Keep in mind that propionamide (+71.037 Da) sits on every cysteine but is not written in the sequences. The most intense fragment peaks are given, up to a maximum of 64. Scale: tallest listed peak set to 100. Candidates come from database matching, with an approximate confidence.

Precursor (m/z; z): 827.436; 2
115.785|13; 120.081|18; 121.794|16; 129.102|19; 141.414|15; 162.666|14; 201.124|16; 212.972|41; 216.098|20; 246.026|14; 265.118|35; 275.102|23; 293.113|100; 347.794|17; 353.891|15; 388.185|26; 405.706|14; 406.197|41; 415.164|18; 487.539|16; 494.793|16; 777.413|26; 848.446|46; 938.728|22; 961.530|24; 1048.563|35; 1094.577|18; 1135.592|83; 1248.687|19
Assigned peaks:
777.413 y7
848.446 y8
961.530 y9
1048.563 y10
1135.592 y11
1248.687 y12
293.113 b2
406.197 b3
129.102 y1-H2O
275.102 b2-H2O
388.185 b3-H2O
265.118 a2
201.124 int(IS)
Ranking:
1. EYIISSLAQQVSSTK (0.99)
Calculated mass: 1652.8621 Da; Explained intensity: 63%; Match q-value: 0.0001; Protein: Solute carrier family 17 member 3 (SLC17A3, A0AAF6DLE1); Location: 266-280; Precursor neutral mass: 1652.857 Da; Residues whose order the peaks leave open: E1-Y2, Q9-K15

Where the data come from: The sample was prepared from Bos taurus. Experimental condition: strain: German Holstein; material: kidney cortex and medulla; medium: total mixed ration, 15% crude protein. Proteolysis: trypsin. Mass spectrometer: Q Exactive HF.